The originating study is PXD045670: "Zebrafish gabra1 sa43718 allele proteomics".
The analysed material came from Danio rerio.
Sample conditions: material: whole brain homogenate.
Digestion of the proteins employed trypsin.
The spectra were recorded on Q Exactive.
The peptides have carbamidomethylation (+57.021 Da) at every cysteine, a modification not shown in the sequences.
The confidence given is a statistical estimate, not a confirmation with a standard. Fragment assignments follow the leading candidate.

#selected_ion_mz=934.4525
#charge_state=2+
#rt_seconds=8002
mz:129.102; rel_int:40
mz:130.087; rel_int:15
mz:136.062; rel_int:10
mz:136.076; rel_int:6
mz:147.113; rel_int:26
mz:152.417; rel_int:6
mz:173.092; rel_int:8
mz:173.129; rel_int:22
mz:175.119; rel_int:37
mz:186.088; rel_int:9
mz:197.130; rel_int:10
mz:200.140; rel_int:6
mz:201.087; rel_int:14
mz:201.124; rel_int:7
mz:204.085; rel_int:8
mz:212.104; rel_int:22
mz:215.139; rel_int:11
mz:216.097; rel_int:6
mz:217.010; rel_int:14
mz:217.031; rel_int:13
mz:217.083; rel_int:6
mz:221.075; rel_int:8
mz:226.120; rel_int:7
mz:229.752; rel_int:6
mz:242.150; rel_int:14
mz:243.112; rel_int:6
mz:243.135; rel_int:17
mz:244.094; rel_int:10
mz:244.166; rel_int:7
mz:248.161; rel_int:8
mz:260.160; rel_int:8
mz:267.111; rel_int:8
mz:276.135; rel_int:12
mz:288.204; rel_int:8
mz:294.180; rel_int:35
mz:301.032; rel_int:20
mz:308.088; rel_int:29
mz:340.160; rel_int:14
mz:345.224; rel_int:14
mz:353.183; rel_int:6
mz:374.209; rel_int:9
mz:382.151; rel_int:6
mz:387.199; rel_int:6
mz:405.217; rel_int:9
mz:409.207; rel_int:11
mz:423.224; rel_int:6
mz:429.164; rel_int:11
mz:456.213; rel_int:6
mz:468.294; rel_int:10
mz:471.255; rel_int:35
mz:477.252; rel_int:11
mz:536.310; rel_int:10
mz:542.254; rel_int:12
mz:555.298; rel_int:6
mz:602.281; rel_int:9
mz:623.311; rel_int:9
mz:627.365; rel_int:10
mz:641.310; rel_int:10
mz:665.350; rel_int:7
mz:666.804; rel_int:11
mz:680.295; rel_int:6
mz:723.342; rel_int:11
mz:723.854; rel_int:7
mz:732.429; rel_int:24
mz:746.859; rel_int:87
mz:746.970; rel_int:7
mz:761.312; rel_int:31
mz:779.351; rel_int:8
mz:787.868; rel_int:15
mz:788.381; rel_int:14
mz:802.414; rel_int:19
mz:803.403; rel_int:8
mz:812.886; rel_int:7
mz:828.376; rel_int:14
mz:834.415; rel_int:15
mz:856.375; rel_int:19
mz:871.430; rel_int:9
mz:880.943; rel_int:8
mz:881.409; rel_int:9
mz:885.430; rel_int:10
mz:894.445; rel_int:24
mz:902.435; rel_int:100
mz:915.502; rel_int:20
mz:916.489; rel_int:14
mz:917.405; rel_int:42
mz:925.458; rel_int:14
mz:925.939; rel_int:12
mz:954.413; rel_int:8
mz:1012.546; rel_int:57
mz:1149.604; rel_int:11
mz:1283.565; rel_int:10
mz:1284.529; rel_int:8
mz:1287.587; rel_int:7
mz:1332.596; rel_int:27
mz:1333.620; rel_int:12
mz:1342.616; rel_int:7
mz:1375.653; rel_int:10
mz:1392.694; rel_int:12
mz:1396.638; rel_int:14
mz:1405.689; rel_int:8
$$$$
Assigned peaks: 147.113 [y1 +K], 294.180 [y2 +F], 423.224 [y3 +E], 536.310 [y4 +L], 665.350 [y5 +E], 802.414 [y6 +H], 915.502 [y7 +I], 1012.546 [y8 +P], 1149.604 [y9 +H], 1392.694 [y11 +NE], 834.415 [y13++ +FQ], 201.087 [b2 +AE], 602.281 [b10++], 1332.596 [b11 +E], 666.804 [b11++], 723.342 [b12++ +L], 787.868 [b13++ +E], 129.102 [y1-H2O], 130.087 [y1-NH3], 405.217 [y3-H2O], 1375.653 [y11-NH3], 779.351 [b13-NH3++], 173.092 [a2], 925.458 [parent-H2O++], 925.939 [parent-NH3++]
Proposed peptide: AEFQNEHPIHELEFK - 0.99
Formula: C85H122N22O26 | Theoretical neutral mass: 1866.8901 Da | Bonds covered: 11 of 14 | Precursor neutral mass: 1866.890 Da